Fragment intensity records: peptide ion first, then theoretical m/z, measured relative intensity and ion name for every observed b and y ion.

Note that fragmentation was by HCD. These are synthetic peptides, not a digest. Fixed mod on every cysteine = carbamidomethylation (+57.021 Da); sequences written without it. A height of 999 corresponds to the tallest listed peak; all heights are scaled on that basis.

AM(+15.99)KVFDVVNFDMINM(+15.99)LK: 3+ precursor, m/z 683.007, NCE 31
147.11	154	y_1
219.08	151	b_2
260.20	110	y_2
347.17	109	b_3
354.67	123	b_6(2+)
383.20	44	y_6(2+)
404.21	267	b_7(2+)
407.23	188	y_3
446.24	236	b_4
453.74	55	b_8(2+)
510.76	67	b_9(2+)
514.25	19	y_8(2+)
521.28	727	y_4
593.31	147	b_5
634.36	662	y_5
641.81	56	b_11(2+)
708.34	473	b_6
765.40	649	y_6
807.41	999	b_7
880.43	822	y_7
906.48	290	b_8
1020.52	178	b_9
1027.50	393	y_8
1141.54	422	y_9

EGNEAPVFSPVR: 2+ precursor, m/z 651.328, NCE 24
175.12	11	y_1
187.07	7	b_2
274.19	2	y_2
301.11	46	b_3
371.24	60	y_3
401.23	68	y_7(2+)
430.16	60	b_4
436.75	18	y_8(2+)
458.27	104	y_4
501.19	164	b_5
558.30	7	y_10(2+)
586.81	3	y_11(2+)
598.25	6	b_6
605.34	95	y_5
697.32	15	b_7
704.41	24	y_6
801.46	999	y_7
844.38	16	b_8
872.50	167	y_8
931.42	7	b_9
1001.54	34	y_9
1115.58	5	y_10
1127.54	2	b_11
1172.61	1	y_11

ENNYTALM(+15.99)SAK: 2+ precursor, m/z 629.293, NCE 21
147.11	65	y_1
218.15	53	y_2
244.09	177	b_2
305.18	139	y_3
358.14	131	b_3
452.22	212	y_4
507.75	94	y_9(2+)
521.20	122	b_4
564.77	36	y_10(2+)
565.30	370	y_5
622.25	33	b_5
636.34	601	y_6
737.39	999	y_7
900.45	226	y_8
953.40	26	b_8
1014.49	222	y_9

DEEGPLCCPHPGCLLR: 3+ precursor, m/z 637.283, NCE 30
175.12	90	y_1
245.08	569	b_2
358.20	51	y_6(2+)
374.12	92	b_3
426.73	101	y_7(2+)
431.14	27	b_4
475.26	69	y_8(2+)
555.27	185	y_9(2+)
618.34	50	y_5
635.29	626	y_10(2+)
691.83	245	y_11(2+)
715.39	485	y_6
740.35	662	y_12(2+)
768.87	999	y_13(2+)
833.39	345	y_14(2+)
852.45	58	y_7
949.50	304	y_8
1109.53	107	y_9
1269.56	58	y_10

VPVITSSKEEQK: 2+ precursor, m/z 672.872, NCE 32
147.11	165	y_1
197.13	715	b_2
296.20	341	b_3
404.21	155	y_3
525.28	225	y_9(2+)
533.26	120	y_4
574.81	150	y_10(2+)
623.34	999	y_11(2+)
748.38	140	y_6
835.42	206	y_7
936.46	739	y_8
1049.55	543	y_9
1148.62	244	y_10

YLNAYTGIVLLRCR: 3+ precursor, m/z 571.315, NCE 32
175.12	16	y_1
277.15	75	b_2
335.15	3	y_2
391.20	37	b_3
408.75	4	y_6(2+)
462.23	9	b_4
465.29	3	y_7(2+)
493.80	33	y_8(2+)
544.32	105	y_9(2+)
625.86	207	y_10(2+)
661.37	211	y_11(2+)
717.42	10	y_5
718.40	999	y_12(2+)
774.94	146	y_13(2+)
816.49	3	y_6
1087.64	4	y_9